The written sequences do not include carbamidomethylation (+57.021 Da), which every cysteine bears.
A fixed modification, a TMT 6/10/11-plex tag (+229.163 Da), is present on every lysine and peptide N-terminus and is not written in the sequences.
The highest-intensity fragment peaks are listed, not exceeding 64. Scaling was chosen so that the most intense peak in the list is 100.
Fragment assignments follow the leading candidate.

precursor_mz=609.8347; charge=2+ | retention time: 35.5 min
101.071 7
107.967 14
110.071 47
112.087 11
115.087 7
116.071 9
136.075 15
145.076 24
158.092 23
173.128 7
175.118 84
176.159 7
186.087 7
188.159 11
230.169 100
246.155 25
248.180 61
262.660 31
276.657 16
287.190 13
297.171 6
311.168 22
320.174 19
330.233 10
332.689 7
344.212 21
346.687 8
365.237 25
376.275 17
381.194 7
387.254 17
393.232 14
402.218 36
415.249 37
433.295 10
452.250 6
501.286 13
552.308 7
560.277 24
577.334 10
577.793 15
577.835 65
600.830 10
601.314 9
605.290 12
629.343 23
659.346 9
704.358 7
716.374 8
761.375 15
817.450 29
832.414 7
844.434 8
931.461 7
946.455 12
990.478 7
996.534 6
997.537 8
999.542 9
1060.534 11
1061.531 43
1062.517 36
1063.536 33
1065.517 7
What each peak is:
  175.118 y_1+
  817.450 y_7+
  287.190 b_1+
  402.218 b_2+
  501.286 b_3+
  629.343 b_4+
  716.374 b_5+
  844.434 b_6+
  931.461 b_7+
  158.092 y_1-NH3+
  600.830 precursor-H2O++
  101.071 imm Q
  112.087 imm R-NH3
  230.169 intact tag
Putative IDs:
1) GDVQSQSLR, probability 99%
Mods: only the fixed ones | Chemical formula: C47[13C]4H88N15[15N]O18 | Monoisotopic mass: 1217.6567 Da | Precursor mass error: -1.5 ppm | Matched intensity: 30% | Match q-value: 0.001 | From protein: GRB2-associated-binding protein 3 (Gab3, Q8BSM5) | Species: Mus musculus | Order not shown by the fragments: none

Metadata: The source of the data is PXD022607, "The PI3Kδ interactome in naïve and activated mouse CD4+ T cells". The sample derives from Mus musculus. Experimental condition: material: CD4+ T cell blasts; extract: streptavidin affinity purification; mixed: p110δ-AviTag vs control pull-down, unstimulated vs TCR-stimulated. The proteins had been digested by trypsin. Mass spectrometer: Q Exactive Plus. Fragmentation method: HCD.